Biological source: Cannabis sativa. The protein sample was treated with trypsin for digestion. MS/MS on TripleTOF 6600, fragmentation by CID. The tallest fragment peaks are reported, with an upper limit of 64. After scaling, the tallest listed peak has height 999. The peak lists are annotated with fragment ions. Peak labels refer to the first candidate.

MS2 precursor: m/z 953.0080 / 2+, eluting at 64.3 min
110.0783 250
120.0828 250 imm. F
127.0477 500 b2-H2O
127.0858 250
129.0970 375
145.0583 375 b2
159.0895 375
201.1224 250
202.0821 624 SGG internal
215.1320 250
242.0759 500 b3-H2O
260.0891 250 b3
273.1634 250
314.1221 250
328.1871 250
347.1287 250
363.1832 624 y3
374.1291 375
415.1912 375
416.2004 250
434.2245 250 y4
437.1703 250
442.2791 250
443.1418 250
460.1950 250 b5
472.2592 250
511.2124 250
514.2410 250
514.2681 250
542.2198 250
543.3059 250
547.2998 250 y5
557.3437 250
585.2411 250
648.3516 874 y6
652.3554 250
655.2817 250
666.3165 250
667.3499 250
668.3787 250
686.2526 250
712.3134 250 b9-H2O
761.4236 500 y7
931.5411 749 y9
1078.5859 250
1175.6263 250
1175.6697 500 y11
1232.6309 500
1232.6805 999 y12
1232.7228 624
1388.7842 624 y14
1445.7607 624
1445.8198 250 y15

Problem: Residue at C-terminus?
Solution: Lysine, symbol K.

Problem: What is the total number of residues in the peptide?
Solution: It contains 20 residues.

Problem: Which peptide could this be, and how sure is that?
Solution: GSDISGGVGPFGLLTLASEK 99%

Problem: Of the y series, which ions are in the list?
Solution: y3, y4, y5, y6, y7, y9, y11, y12, y14 and y15.

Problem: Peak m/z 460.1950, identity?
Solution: m/z 460.1950 is due to b5, that is, the first 5 residues (GSDIS), charge 1+.

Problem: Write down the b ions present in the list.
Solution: b2, b3 and b5.